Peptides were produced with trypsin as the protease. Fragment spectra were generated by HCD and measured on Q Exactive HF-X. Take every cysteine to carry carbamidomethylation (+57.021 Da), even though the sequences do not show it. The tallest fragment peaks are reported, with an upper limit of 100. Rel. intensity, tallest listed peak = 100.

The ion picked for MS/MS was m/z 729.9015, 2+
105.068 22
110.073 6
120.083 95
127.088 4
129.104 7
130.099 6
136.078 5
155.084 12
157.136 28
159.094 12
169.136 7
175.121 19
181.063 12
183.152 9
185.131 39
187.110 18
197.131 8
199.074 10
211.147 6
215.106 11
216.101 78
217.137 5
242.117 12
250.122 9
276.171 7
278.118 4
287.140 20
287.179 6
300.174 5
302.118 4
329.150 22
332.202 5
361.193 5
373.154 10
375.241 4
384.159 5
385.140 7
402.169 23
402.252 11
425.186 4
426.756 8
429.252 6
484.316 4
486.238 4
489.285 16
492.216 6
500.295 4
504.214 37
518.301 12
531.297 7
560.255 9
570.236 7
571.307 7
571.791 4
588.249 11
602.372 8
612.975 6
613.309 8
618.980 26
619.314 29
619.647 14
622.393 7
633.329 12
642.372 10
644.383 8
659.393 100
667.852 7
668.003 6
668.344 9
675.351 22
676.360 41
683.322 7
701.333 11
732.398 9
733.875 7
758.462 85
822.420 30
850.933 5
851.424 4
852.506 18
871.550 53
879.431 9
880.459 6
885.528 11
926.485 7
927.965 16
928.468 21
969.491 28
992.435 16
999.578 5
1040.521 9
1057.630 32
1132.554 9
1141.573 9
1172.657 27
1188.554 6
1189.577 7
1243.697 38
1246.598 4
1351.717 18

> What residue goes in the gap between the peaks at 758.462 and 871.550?
The interval measures 113.088 and matches leucine or isoleucine (L/I), residue mass 113.084.

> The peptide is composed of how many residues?
13 residues long.

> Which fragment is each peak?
{"y1": 175.12, "y2": 276.17, "y3": 375.24, "y4": 489.29, "y5": 602.37, "y6": 659.39, "y7": 758.46, "y8": 871.55, "y9": 1057.63, "y10": 1172.66, "y11": 1243.70, "b2": 216.10, "b3": 287.14, "b4": 402.17, "b5": 588.25, "b6": 701.33, "y6-NH3": 642.37, "b2-NH3": 199.07, "b4-H2O": 384.16, "b4-NH3": 385.14, "b5-H2O": 570.24, "b6-H2O": 683.32, "a5": 560.26, "ADW internal": 373.15, "ADWL internal": 486.24, "immonium W": 159.09}

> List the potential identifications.
- SQADWLVGLNVTR, probability 0.99
Looks chimeric with: DVNYFFGTDGLGR/2 at m/z 730.85, with b2 215.11, b3 329.15, y4 402.25, b4 492.22, y7 675.35, y8 822.42, y9 969.49, y10 1132.55, y11 1246.60